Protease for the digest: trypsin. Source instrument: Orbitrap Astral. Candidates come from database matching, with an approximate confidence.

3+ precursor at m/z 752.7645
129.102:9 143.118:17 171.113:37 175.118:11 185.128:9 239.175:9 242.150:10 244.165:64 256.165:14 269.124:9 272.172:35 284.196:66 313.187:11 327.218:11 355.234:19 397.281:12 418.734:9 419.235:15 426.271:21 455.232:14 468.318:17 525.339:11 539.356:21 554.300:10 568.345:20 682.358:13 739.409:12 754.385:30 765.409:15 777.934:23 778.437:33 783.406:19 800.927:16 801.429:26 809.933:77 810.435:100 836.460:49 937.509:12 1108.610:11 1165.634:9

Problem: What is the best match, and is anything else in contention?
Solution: AVLIAAVPPLM[+15.9949]VQTPGNPGGLPK
Conf.: confident

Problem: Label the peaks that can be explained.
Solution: y1-H2O (129.102) | a2 (143.118) | b2 (171.113) | int(IA) (185.128) | int(AAV) (242.150) | y2 (244.165) | int(IAA) (256.165) | int(PGN) (269.124) | b3 (284.196) | int(IAAV) (355.234) | b4 (397.281) | y9++ (418.734) | int(PPLM[+15.9949]) (455.232) | b5 (468.318) | b6 (539.356) | int(PPLM[+15.9949]V) (554.300) | y6 (568.345) | int(PPLM[+15.9949]VQ) (682.358) | y8 (739.409) | y16-CH4SO++ (777.934) | y16-CH4SO++ M+1 (778.437) | y16-H2O++ (800.927) | y16-H2O++ M+1 (801.429) | y16++ (809.933) | y16++ M+1 (810.435) | y9 (836.460) | y10 (937.509)

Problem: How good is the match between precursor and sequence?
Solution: By calculation the m/z is 752.7643, which means an error of +0.2 ppm.

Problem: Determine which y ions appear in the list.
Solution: y2, y6, y8, y9, y10 and y16.

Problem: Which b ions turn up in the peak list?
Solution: b2, b3, b4, b5 and b6.

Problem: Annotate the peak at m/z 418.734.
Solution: mz=418.734; ion=y9++; description=the last 9 residues (PGNPGGLPK), charge 2+